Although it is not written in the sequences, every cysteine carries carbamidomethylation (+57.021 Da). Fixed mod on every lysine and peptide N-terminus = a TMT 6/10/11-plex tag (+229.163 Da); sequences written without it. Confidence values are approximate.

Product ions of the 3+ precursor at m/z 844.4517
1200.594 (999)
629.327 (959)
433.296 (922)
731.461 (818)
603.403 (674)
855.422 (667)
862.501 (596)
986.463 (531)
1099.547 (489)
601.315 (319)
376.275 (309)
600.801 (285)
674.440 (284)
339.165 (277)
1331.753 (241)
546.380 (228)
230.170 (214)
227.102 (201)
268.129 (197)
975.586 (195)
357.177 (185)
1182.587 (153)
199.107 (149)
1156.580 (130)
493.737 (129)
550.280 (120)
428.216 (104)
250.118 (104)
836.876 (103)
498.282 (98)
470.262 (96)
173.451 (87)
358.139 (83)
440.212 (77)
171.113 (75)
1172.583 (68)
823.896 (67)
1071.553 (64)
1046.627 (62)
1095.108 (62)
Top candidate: GGPGMPEMLTPTSAIMGAGLGK
Assignment confidence: confident
Mods: only the fixed ones | Molecular formula: C104[13C]8H189N25[15N]2O32S3 | Share of listed intensity explained: 81% | Bond coverage: 15 of 21 | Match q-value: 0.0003 | Observed mass: 2530.333 Da
Peak assignments:
1200.594 (999) <b10>
629.327 (959) <b5>
433.296 (922) <y2>
731.461 (818) <y6>
603.403 (674) <y4>
855.422 (667) <b7>
862.501 (596) <y7>
986.463 (531) <b8>
1099.547 (489) <b9>
601.315 (319) <?>
376.275 (309) <y1>
600.801 (285) <?>
674.440 (284) <y5>
339.165 (277) <?>
1331.753 (241) <y12>
546.380 (228) <y3>
230.170 (214) <cleaved tag>
227.102 (201) <internal PE>
268.129 (197) <?>
975.586 (195) <y8>
357.177 (185) <internal PTSA>
1182.587 (153) <b10-H2O>
199.107 (149) <internal TP>
1156.580 (130) <?>
493.737 (129) <?>
550.280 (120) <?>
428.216 (104) <?>
250.118 (104) <?>
836.876 (103) <?>
498.282 (98) <b4>
470.262 (96) <internal PTSAI>
173.451 (87) <?>
358.139 (83) <?>
440.212 (77) <?>
171.113 (75) <internal GL>
1172.583 (68) <?>
823.896 (67) <?>
1071.553 (64) <a9>
1046.627 (62) <y9>
1095.108 (62) <?>

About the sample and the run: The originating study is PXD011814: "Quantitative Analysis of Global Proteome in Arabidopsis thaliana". The sample is from Arabidopsis thaliana. Liquid nitrogen grinding, urea lysis, TCA precipitation, trypsin digestion, TMT 6-plex labelling, high pH RP-HPLC into 18 fractions, nanoLC-MS/MS on Q Exactive with EASY-nLC 1000. Experimental condition: material: seedling. The proteins underwent trypsin digestion. Run on Q Exactive, fragmented with HCD.